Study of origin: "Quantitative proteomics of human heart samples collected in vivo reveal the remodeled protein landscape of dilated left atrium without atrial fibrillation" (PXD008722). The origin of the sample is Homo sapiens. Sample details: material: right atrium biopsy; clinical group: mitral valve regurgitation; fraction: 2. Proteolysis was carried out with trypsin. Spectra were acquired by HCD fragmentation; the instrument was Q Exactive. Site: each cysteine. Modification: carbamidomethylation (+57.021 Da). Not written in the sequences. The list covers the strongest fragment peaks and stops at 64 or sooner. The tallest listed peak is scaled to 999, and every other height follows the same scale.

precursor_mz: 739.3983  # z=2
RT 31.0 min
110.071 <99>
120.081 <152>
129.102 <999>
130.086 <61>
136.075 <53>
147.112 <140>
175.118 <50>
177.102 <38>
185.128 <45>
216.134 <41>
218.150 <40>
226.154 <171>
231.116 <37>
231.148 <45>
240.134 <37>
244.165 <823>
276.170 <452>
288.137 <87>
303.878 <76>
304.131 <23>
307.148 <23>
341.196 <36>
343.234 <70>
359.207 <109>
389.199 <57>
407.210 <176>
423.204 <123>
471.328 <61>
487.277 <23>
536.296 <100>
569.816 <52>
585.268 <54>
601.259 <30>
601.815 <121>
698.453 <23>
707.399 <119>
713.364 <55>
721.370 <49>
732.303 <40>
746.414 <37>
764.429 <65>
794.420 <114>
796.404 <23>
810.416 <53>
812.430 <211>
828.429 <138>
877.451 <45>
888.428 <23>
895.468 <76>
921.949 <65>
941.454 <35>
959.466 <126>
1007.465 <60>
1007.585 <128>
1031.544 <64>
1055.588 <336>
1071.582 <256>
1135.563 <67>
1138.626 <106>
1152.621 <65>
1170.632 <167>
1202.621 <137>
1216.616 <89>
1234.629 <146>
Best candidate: FKMPEM(+15.99)NIKVPK
Confidence: 0.99
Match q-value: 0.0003; From protein: Neuroblast differentiation-associated protein AHNAK (AHNAK, Q09666); Taxon: Homo sapiens; Precursor neutral mass: 1476.782 Da; Order taken from the database: F1-K2, P4-M6, N7-I8
Assigned peaks: 120.081 immonium F, 129.102 y1-H2O, 130.086 y1-NH3, 147.112 y1, 226.154 y2-H2O, 244.165 y2, 276.170 b2, 343.234 y3, 389.199 b3-H2O, 407.210 b3, 471.328 y4, 536.296 y9 2+, 569.816 y10-CH4SO 2+, 601.815 y10 2+, 698.453 y6, 707.399 precursor-CH4SO 2+, 1007.465 b8, 1007.585 y9-CH4SO, 1071.582 y9, 1135.563 b9, 1138.626 y10-CH4SO, 1170.632 b10-CH4SO, 1202.621 y10, 1216.616 b10-H2O, 1234.629 b10